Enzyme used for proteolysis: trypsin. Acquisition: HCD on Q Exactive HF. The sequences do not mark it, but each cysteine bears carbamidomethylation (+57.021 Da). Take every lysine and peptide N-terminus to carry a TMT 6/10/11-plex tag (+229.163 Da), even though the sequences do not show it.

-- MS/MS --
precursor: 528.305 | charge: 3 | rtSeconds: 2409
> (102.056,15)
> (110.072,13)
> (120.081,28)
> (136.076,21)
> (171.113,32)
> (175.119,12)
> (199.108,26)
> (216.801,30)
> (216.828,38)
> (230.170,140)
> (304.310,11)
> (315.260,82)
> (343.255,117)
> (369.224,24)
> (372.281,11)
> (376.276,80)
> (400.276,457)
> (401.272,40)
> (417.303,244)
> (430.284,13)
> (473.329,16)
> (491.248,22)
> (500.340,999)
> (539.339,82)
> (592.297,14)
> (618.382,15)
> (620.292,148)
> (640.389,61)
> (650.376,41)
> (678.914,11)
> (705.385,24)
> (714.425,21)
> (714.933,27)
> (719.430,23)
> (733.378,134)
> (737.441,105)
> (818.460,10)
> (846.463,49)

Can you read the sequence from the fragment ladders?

At charge 3+, a precursor m/z of 528.305 gives a neutral mass of 1581.893 Da.

y series (read from the C-terminus; start 19.018, water plus a proton):
y1 376.276: +357.258 = K(+229.16)
y2 539.339: +163.063 = Y
y3 640.389: +101.050 = T
y4 737.441: +97.052 = P
Mass difference, last y ion to MH+: 845.46 = a gap, not read here

Beginning at a proton (1.007), read the b ions from the N-terminus:
b2 491.248: +490.241 = possibly C(+57.02) + T, or M(+15.99) + N, after taking off the terminal +229.16 (order not shown)
b3 620.292: +129.044 = E
b4 733.378: +113.086 = L/I
b5 846.463: +113.085 = L/I

These steps get as far as [490.241]ELLPTYK, leaving the gaps open. Read L as L or I.

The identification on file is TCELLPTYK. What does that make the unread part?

Gap 490.241 -> (tmt)-TC(cam) (490.241)
The peptide's calculated mass is 1581.884 Da.

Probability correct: 0.99
Identified fragments:
ion	m/z
Imm-E	102.056
Imm-Y	136.076
whole tag	230.170
y4^2	369.224
y1	376.276
b2	491.248
y2	539.339
a3	592.297
b3	620.292
y3	640.389
a4	705.385
y4-18	719.430
b4	733.378
y4	737.441
a5	818.460
b5	846.463